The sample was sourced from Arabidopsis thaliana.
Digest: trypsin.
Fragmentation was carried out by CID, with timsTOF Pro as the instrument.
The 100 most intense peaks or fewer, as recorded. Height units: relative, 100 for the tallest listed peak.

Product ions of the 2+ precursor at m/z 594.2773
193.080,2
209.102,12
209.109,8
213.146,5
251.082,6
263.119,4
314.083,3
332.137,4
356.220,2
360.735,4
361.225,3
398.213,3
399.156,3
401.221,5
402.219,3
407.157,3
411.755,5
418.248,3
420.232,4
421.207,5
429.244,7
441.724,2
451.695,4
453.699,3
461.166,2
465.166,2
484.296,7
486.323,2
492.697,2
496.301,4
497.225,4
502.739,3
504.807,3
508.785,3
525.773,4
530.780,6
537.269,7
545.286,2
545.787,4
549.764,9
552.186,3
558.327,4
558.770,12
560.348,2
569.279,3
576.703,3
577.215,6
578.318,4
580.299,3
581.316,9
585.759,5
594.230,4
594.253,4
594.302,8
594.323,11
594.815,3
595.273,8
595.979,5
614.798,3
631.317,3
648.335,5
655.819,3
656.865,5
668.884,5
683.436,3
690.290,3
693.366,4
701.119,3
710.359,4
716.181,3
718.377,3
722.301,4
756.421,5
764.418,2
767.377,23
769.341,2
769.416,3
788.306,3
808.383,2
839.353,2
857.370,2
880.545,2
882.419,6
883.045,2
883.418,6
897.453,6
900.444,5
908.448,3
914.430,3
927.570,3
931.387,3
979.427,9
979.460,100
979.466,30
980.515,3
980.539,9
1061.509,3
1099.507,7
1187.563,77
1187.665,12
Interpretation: AHPDGEYATAR, firm, 99%
Modified residues: none; Molecular formula: C50H74N16O18; Theoretical neutral mass: 1186.5367 Da; Error: +2.8 ppm; Bonds covered: 7 of 10; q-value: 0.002; Termini: one end was not made by the enzyme
Fragment matches:
- 418.25: y4+
- 581.32: y5+ +Y
- 710.36: y6+ +E
- 767.38: y7+ +G
- 882.42: y8+ +D
- 979.46: y9+ +P
- 558.77: y10++ +H
- 209.10: b2+ +AH
- 401.22: y4-NH3+
- 1099.51: y10-NH3+
- 549.76: y10-H2O++
- 585.76: prec-NH3++
- 1187.56: prec+
- 399.16: int(PDGE)
- 465.17: int(DGEY)
- 883.42: y8+ isotope